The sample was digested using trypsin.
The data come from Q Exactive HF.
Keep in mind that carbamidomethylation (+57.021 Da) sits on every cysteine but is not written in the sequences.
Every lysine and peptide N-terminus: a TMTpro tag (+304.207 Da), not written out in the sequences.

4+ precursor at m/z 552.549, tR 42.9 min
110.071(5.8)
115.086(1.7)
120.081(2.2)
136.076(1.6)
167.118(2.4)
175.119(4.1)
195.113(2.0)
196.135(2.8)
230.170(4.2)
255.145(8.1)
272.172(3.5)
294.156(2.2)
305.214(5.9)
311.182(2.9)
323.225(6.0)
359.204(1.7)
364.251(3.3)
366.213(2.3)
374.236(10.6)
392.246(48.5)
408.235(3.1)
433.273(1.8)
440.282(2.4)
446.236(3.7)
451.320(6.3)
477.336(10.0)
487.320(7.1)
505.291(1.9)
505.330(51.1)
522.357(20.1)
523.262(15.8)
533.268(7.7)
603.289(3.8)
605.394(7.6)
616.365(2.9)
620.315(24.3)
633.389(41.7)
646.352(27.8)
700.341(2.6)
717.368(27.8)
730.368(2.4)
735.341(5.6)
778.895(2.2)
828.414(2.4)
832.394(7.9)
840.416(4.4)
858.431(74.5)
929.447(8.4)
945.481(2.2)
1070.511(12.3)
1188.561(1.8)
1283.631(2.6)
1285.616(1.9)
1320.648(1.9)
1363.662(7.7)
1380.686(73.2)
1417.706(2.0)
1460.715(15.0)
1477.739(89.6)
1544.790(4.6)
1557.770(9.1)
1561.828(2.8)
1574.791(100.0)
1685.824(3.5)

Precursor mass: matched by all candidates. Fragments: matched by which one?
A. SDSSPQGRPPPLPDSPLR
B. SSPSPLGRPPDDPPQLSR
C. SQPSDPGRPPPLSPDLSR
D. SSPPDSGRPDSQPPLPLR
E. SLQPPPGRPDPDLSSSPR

Answer: E
Matched b and y ions by option: 3 for A, 3 for B, 4 for C, 2 for D and 16 for E.

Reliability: near certain
Matched peaks: [(175.119, "y1"), (272.172, "y2"), (359.204, "y3"), (446.236, "y4"), (533.268, "y5"), (646.352, "y6"), (858.431, "y8"), (1070.511, "y10"), (1283.631, "y12"), (1380.686, "y13"), (1477.739, "y14"), (1574.791, "y15"), (392.246, "b1"), (505.330, "b2"), (633.389, "b3"), (1561.828, "b12"), (255.145, "y2-NH3"), (840.416, "y8-H2O"), (1363.662, "y13-NH3"), (1460.715, "y14-NH3"), (730.368, "y14-H2O++"), (1557.770, "y15-NH3"), (778.895, "y15-H2O++"), (1685.824, "y16-NH3"), (487.320, "b2-H2O"), (616.365, "b3-NH3"), (1544.790, "b12-NH3"), (364.251, "a1"), (477.336, "a2"), (605.394, "a3"), (167.118, "internal PP-CO"), (195.113, "internal PP"), (311.182, "internal PGR"), (408.235, "internal PPGR"), (505.291, "internal PPPGR"), (523.262, "internal PGRPD"), (620.315, "internal PPGRPD"), (305.214, "intact tag")]